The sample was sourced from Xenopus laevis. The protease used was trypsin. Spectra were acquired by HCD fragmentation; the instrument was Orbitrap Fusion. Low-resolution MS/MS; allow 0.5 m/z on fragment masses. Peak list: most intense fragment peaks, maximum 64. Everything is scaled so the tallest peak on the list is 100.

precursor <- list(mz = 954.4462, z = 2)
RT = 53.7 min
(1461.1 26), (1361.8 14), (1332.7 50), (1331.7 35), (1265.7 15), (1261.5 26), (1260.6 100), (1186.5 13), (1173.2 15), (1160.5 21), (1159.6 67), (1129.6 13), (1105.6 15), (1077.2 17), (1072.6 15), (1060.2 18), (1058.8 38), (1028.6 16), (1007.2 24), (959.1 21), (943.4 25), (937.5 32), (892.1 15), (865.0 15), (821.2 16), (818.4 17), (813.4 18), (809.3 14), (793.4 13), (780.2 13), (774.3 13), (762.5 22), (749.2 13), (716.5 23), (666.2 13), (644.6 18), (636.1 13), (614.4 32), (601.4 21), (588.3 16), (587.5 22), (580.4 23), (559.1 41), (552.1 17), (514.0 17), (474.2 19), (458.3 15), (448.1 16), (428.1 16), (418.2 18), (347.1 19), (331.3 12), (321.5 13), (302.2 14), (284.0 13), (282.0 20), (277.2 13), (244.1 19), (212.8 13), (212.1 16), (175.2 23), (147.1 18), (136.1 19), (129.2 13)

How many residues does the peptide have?
18 residues in total.

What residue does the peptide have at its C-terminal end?
Arginine [R].

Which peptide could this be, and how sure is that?
SSGDTEATTDNLEEGLIR - very high

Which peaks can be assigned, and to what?
458.3 is y4 | 587.5 is y5 | 716.5 is y6 | 943.4 is y8 | 1058.8 is y9 | 1159.6 is y10 | 580.4 is y10²⁺ | 1260.6 is y11 | 1331.7 is y12 | 347.1 is b4 | 448.1 is b5 | 749.2 is b8 | 559.1 is b6-H2O | 147.1 is a2 | 175.2 is y1 or b2 | 1160.5 is y10 iso1 | 1261.5 is y11 iso1

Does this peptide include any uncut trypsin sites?
There are none.